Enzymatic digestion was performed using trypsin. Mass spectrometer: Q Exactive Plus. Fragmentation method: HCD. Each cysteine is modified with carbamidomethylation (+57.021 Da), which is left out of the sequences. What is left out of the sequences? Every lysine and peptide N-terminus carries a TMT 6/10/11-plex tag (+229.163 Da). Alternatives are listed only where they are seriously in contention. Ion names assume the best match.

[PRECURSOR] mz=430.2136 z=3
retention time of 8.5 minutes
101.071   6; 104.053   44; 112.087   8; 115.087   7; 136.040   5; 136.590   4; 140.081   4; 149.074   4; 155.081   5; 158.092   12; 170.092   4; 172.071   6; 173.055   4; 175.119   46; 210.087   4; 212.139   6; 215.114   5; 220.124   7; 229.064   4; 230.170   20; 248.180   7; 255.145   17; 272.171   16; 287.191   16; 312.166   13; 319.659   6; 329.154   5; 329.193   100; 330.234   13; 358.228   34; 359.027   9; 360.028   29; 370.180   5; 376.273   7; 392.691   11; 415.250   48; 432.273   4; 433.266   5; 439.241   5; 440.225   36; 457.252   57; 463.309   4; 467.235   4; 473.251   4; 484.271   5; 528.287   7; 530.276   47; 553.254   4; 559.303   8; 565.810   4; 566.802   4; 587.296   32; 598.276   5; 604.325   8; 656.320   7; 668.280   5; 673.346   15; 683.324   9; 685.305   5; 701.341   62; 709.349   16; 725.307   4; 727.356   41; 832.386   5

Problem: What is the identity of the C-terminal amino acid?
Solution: It is arginine (R).

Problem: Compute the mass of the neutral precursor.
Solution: First m/z − 1.00728, then × 3: 1287.619 Da.

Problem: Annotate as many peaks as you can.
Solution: 175.12 y1, 272.17 y2, 136.59 y2^2, 329.19 y3, 457.25 y4, 287.19 b1, 358.23 b2, 415.25 b3, 530.28 b4, 587.30 b5, 701.34 b6, 832.39 b7, 158.09 y1-17, 255.15 y2-17, 312.17 y3-17, 439.24 y4-18, 440.23 y4-17, 685.31 y6-17, 683.32 b6-18, 330.23 a2, 559.30 a5, 673.35 a6, 155.08 int(GP), 172.07 int(GN), 173.06 int(GN(deam)), 101.07 Imm-Q, 104.05 Imm-M, 112.09 Imm-R-17, 230.17 tag ion

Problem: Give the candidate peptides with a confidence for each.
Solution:
1. GAGN(deam)GNMQGPR (prob. 0.99)

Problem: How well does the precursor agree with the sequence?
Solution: Theoretical m/z = 430.2137, thus error = -0.2 ppm.

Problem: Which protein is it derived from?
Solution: Matrin-3 (MATR3, A0A8V0XTL6), residues 367 to 377; it is shared, with other genes numbering 1.

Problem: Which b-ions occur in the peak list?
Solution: b1, b2, b3, b4, b5, b6 and b7.